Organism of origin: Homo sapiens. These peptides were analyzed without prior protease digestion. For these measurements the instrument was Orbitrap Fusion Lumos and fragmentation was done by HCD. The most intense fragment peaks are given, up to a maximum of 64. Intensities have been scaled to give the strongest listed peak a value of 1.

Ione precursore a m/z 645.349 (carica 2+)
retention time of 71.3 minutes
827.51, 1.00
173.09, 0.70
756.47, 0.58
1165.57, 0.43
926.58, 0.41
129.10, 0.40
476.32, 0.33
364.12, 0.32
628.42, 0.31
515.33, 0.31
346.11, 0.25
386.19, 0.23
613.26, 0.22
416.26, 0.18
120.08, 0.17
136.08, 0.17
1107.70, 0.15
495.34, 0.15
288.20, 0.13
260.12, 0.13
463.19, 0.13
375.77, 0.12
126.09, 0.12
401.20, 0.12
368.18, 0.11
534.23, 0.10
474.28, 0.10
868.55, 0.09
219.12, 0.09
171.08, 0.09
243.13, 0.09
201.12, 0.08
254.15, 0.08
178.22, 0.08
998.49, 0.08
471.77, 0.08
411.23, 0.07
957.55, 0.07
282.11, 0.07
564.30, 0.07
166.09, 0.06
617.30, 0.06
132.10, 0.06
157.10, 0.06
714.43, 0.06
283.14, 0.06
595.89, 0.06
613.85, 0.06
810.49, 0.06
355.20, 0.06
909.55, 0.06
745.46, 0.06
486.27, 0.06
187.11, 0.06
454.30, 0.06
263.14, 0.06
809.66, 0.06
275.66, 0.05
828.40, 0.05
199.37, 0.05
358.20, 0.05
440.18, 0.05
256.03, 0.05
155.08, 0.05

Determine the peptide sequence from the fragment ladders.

At charge 2+, a precursor m/z of 645.349 gives a neutral mass of 1288.683 Da.

From a start of water plus a proton (19.018), the y ions read from the C-terminal end:
y1 132.10: +113.08 = L/I
y2 288.20: +156.10 = R
y3 416.26: +128.06 = Q
y4 515.33: +99.07 = V
y5 628.42: +113.09 = L/I
y6 756.47: +128.05 = Q
y7 827.51: +71.04 = A
y8 926.58: +99.07 = V
From the end of the y ladder to the whole peptide (MH+): 363.11 = residues not identified by this step

For the b series, read from the N-terminus and start from a proton (1.007):
b ion 364.12: +363.11 = residues not identified by this step
b ion 463.19: +99.07 = V
b ion 534.23: +71.04 = A

Together the steps give [363.11]VAQLVQRL, with each open stretch written as its mass. L = Leu or Ile.

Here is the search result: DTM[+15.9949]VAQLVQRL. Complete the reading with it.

DTM[+15.9949] weighs 363.110, for the gap of 363.11.
Whole peptide: calculated 1288.681 Da, measured 1288.683.

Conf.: 0.99
Annotation: y1 = 132.10, y2 = 288.20, y3 = 416.26, y4 = 515.33, y5 = 628.42, y6 = 756.47, y7 = 827.51, y8 = 926.58, b3 = 364.12, b4 = 463.19, b5 = 534.23, y7-17 = 810.49, y8-17 = 909.55, b3-18 = 346.11